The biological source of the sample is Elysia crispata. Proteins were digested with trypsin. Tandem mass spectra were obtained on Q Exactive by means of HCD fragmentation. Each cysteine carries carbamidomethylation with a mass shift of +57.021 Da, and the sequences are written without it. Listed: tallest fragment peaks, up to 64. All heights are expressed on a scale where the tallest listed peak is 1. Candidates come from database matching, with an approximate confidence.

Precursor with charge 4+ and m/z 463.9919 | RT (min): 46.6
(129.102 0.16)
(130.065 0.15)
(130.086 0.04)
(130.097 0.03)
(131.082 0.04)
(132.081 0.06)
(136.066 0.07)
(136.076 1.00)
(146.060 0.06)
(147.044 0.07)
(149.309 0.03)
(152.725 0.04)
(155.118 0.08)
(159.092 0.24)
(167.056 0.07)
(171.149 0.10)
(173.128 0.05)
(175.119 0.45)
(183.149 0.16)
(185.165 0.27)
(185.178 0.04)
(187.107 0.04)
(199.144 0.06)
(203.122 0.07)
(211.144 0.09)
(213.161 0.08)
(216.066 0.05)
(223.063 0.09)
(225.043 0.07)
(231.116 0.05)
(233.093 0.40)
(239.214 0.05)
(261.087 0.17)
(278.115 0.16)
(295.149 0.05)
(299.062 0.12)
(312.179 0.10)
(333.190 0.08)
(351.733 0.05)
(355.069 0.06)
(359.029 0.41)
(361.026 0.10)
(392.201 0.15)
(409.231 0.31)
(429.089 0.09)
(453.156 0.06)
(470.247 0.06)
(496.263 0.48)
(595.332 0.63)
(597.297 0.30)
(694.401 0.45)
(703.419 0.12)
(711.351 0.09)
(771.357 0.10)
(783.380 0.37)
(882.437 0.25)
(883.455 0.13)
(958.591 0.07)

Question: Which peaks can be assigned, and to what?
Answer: y1 +R at 175.12, y2 +H at 312.18, y3 +P at 409.23, y4 +S at 496.26, y5 +V at 595.33, y6 +V at 694.40, b2 +YN at 278.12, y2-NH3 at 295.15, y3-NH3 at 392.20, b2-NH3 at 261.09, int(VV-CO) at 171.15, int(PL-CO) at 183.15, int(VS) at 187.11, int(VV) at 199.14, int(PL) at 211.14, int(PLRDD) at 597.30, int(PLRDDW) at 783.38, Imm-Y at 136.08, Imm-W at 159.09

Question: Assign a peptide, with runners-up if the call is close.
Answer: YNPLRDDWVVVSPHR
Assignment confidence: 99%
Other candidates: -

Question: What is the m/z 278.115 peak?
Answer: For m/z 278.115, the assignment is b2: the first 2 residues (YN), charge 1+.

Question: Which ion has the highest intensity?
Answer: You are looking at Imm-Y at m/z 136.076, which corresponds to the immonium ion of tyrosine.